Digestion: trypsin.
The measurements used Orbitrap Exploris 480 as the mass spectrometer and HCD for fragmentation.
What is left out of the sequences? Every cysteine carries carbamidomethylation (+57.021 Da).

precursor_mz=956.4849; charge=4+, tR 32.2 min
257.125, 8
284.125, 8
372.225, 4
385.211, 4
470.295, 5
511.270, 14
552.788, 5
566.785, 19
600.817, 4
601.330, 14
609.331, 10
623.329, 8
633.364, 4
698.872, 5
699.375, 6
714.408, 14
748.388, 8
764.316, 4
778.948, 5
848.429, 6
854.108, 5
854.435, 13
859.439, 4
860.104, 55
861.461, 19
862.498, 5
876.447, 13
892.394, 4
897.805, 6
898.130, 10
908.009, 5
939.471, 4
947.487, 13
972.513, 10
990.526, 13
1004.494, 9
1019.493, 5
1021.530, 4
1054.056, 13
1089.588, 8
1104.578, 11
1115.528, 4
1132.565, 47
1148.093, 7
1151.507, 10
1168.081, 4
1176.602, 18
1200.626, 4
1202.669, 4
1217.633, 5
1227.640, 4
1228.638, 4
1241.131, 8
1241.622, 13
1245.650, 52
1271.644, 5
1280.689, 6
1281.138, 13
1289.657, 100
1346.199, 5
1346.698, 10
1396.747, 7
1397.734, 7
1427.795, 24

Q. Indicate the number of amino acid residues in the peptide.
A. The peptide has 34 residues.

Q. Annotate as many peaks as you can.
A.
- 372.225: y3 +QPK
- 601.330: y5 +TQ
- 714.408: y6 +L
- 990.526: y8 +EF
- 1089.588: y9 +V
- 1202.669: y10 +I
- 1427.795: y12 +PQ
- 908.009: y15^2 +QMK
- 972.513: y16^2 +E
- 1054.056: y17^2 +Y
- 1104.578: y18^2 +T
- 1148.093: y19^2 +S
- 1176.602: y20^2 +G
- 1241.131: y21^2 +E
- 1289.657: y22^2 +P
- 860.104: y22^3
- 1346.199: y23^2 +L
- 897.805: y23^3
- 470.295: b4
- 633.364: b5 +Y
- 748.388: b6 +D
- 876.447: b8 +GA
- 947.487: b9 +A
- 1004.494: b10 +G
- 1132.565: b11 +Q
- 566.785: b11^2
- 1245.650: b12 +L
- 623.329: b12^2
- 1168.081: y20-NH3^2
- 1281.138: y22-NH3^2
- 1115.528: b11-NH3
- 1227.640: b12-H2O
- 1228.638: b12-NH3
- 257.125: internal-QQ
- 284.125: internal-PEG
- 1241.622: y21^2 iso1
- 1346.698: y23^2 iso1

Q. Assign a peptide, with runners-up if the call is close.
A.
* IKEVYDGAAGQLPEGSTYEQMKPQIVEFLTQQPK - 99%

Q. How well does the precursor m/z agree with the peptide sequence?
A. From the calculated m/z, 956.4869, an error of -2.1 ppm follows.

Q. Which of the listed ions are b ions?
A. b4, b5, b6, b8, b9, b10, b11 and b12.

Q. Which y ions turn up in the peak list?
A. y3, y5, y6, y8, y9, y10, y12, y15, y16, y17, y18, y19, y20, y21, y22 and y23.